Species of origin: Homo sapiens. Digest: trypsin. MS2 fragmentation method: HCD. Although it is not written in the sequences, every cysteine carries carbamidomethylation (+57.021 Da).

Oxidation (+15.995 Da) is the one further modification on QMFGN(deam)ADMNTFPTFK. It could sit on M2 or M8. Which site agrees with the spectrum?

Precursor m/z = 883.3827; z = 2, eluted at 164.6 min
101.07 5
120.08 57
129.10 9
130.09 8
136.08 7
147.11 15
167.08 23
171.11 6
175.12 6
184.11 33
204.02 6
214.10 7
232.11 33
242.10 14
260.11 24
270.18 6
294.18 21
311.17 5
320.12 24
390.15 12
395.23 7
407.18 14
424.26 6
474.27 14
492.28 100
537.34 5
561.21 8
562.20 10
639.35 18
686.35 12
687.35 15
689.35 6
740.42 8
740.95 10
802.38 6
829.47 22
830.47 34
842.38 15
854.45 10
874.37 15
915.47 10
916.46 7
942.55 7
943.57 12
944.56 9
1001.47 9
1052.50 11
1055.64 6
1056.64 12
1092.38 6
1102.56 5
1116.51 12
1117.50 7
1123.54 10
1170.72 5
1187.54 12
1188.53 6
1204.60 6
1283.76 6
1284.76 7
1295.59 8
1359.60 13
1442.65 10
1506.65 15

Ion(s) b2+ at 260.11, b3+ at 407.18 and y13+ at 1506.65: match for M8, no match for M2. Site = M8; peptide = QMFGN(deam)ADM(ox)NTFPTFK.

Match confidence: strong
Interpreted peaks:
mz,ion
101.07,a1+
120.08,F immonium
129.10,y1-H2O+
130.09,y1-NH3+
147.11,y1+
232.11,a2+
242.10,b2-H2O+
260.11,b2+
294.18,y2+
320.12,int FGN(deam)
390.15,b3-NH3+
395.23,y3+
407.18,b3+
474.27,y4-H2O+
492.28,y4+
561.21,b5-H2O+
562.20,b5-NH3+
639.35,y5+
854.45,y7+
874.37,parent-H2O++
1001.47,y8+
1116.51,y9+
1123.54,y10-CH4SO+
1187.54,y10+
1295.59,y12-CH4SO+
1359.60,y12+
1506.65,y13+